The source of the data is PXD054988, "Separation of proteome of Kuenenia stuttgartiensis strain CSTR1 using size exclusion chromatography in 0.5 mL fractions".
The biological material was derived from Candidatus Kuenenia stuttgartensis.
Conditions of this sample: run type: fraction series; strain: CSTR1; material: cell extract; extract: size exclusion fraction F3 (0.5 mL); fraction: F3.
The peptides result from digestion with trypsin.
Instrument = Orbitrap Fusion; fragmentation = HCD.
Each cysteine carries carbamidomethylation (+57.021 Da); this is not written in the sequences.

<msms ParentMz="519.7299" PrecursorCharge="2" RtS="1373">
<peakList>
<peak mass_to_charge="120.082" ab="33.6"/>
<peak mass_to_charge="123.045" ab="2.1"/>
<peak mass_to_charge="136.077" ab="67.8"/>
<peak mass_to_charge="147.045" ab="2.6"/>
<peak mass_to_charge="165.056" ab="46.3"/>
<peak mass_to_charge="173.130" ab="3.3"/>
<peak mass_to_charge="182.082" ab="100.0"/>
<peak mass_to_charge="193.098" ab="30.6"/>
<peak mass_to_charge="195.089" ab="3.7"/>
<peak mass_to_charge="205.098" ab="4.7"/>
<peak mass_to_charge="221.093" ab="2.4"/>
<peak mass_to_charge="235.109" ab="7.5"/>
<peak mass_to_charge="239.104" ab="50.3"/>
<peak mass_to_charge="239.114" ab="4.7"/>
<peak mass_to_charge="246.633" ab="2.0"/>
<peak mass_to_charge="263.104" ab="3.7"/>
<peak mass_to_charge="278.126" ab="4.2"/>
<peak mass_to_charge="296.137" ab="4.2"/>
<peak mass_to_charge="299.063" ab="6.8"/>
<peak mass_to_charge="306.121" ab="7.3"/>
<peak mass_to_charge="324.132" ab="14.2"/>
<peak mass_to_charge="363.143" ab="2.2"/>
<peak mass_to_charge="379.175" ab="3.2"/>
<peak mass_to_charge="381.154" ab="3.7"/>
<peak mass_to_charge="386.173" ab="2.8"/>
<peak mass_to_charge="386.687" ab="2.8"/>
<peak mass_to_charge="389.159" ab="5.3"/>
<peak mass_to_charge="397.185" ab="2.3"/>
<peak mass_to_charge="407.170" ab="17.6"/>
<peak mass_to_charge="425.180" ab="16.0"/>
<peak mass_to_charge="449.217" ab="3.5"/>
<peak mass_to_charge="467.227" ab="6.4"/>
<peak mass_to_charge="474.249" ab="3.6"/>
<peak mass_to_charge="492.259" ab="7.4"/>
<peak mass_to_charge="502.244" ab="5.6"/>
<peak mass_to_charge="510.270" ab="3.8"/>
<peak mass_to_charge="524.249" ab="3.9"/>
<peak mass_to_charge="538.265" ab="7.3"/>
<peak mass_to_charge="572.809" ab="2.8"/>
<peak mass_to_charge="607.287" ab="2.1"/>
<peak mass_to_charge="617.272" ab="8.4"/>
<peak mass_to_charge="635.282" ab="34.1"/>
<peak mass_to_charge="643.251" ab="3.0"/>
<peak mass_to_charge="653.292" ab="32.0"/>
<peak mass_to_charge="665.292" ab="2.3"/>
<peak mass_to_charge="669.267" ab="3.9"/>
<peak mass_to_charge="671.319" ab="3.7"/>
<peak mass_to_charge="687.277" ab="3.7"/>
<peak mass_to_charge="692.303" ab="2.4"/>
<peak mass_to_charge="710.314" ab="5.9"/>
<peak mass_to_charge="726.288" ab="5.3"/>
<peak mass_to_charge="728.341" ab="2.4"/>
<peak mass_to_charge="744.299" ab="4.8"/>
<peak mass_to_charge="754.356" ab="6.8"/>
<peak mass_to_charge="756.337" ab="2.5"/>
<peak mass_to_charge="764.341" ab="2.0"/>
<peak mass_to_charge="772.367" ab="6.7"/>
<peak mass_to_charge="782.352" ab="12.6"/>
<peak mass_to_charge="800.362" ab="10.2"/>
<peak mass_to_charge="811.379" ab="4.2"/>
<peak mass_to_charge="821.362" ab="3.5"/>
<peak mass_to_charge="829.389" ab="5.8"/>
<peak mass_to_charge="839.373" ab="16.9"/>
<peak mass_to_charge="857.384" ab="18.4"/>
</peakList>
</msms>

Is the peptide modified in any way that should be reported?
No, there is none to report.

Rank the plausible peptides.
{"EGHTIDFGY": 0.99}

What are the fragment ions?
  182.082 y1
  136.077 Y immonium
  239.104 y2
  635.282 b6-H2O
  120.082 F immonium
  653.292 b6
  857.384 b8
  407.170 b4-H2O
  839.373 b8-H2O
  425.180 b4
  324.132 b3
  782.352 b7-H2O
  800.362 b7
  235.109 DF-CO internal
  306.121 b3-H2O
  538.265 b5
  772.367 a7
  467.227 HTID internal
  829.389 a8
  205.098 FG internal
  239.114 HT internal
  296.137 a3
  510.270 a5
  195.089 GH internal
  263.104 DF internal
  386.173 y3
  221.093 y2-H2O
  397.185 a4

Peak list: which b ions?
b3, b4, b5, b6, b7 and b8.